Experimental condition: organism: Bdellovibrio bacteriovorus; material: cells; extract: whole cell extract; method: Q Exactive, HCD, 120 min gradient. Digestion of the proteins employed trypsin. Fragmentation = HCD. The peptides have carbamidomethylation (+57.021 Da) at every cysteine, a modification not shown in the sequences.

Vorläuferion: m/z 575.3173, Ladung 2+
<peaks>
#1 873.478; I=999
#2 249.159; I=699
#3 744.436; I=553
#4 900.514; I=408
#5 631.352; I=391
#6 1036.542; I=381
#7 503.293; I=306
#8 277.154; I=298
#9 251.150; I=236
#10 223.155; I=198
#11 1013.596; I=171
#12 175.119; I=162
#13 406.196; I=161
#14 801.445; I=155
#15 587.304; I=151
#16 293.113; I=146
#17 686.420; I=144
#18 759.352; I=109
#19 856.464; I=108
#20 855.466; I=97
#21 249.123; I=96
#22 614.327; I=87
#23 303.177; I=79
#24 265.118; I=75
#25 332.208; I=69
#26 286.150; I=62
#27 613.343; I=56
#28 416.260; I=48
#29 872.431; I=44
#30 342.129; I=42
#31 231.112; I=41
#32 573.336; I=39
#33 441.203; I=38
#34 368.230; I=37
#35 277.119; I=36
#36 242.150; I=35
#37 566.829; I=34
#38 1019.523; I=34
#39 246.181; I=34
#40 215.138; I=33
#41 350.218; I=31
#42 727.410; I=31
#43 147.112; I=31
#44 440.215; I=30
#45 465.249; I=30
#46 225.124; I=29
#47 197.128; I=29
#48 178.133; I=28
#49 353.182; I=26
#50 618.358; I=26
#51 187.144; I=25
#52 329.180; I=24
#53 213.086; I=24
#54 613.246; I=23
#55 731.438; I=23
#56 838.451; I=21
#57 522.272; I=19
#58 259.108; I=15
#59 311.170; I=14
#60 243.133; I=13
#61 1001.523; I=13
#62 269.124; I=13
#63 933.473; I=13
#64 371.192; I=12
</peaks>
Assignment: IYELQSIQR
Probability correct: 99%
Modified residues: none; Formula: C51H84N14O16; Monoisotopic mass: 1148.6190 Da; Mass error: +0.9 ppm; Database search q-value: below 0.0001; Measured neutral mass: 1148.620 Da
Marked peaks:
<peaks>
#1 873.478; I=999 = y7
#2 249.159; I=699 = a2
#3 744.436; I=553 = y6
#4 900.514; I=408 = unassigned
#5 631.352; I=391 = y5
#6 1036.542; I=381 = y8
#7 503.293; I=306 = y4
#8 277.154; I=298 = b2
#9 251.150; I=236 = unassigned
#10 223.155; I=198 = unassigned
#11 1013.596; I=171 = unassigned
#12 175.119; I=162 = y1
#13 406.196; I=161 = b3
#14 801.445; I=155 = unassigned
#15 587.304; I=151 = unassigned
#16 293.113; I=146 = internal-YE
#17 686.420; I=144 = unassigned
#18 759.352; I=109 = unassigned
#19 856.464; I=108 = unassigned
#20 855.466; I=97 = y7-H2O
#21 249.123; I=96 = unassigned
#22 614.327; I=87 = y5-NH3
#23 303.177; I=79 = y2
#24 265.118; I=75 = internal-YE-CO
#25 332.208; I=69 = unassigned
#26 286.150; I=62 = y2-NH3
#27 613.343; I=56 = y5-H2O
#28 416.260; I=48 = y3
#29 872.431; I=44 = unassigned
#30 342.129; I=42 = unassigned
#31 231.112; I=41 = unassigned
#32 573.336; I=39 = unassigned
#33 441.203; I=38 = unassigned
#34 368.230; I=37 = unassigned
#35 277.119; I=36 = unassigned
#36 242.150; I=35 = internal-LQ
#37 566.829; I=34 = unassigned
#38 1019.523; I=34 = y8-NH3
#39 246.181; I=34 = unassigned
#40 215.138; I=33 = internal-EL-CO
#41 350.218; I=31 = unassigned
#42 727.410; I=31 = y6-NH3
#43 147.112; I=31 = unassigned
#44 440.215; I=30 = unassigned
#45 465.249; I=30 = unassigned
#46 225.124; I=29 = internal-EL-H2O
#47 197.128; I=29 = unassigned
#48 178.133; I=28 = unassigned
#49 353.182; I=26 = internal-ELQ-H2O
#50 618.358; I=26 = unassigned
#51 187.144; I=25 = unassigned
#52 329.180; I=24 = internal-LQS
#53 213.086; I=24 = unassigned
#54 613.246; I=23 = unassigned
#55 731.438; I=23 = unassigned
#56 838.451; I=21 = unassigned
#57 522.272; I=19 = unassigned
#58 259.108; I=15 = unassigned
#59 311.170; I=14 = internal-LQS-H2O
#60 243.133; I=13 = internal-EL
#61 1001.523; I=13 = unassigned
#62 269.124; I=13 = unassigned
#63 933.473; I=13 = unassigned
#64 371.192; I=12 = internal-ELQ
</peaks>
Probably co-isolated: HLVDLSTPLR/2 at m/z 575.83, with b2 251.150, b3 350.218, b4 465.249, y5 573.336, y6 686.420, y7 801.445, y8 900.514, y9 1013.596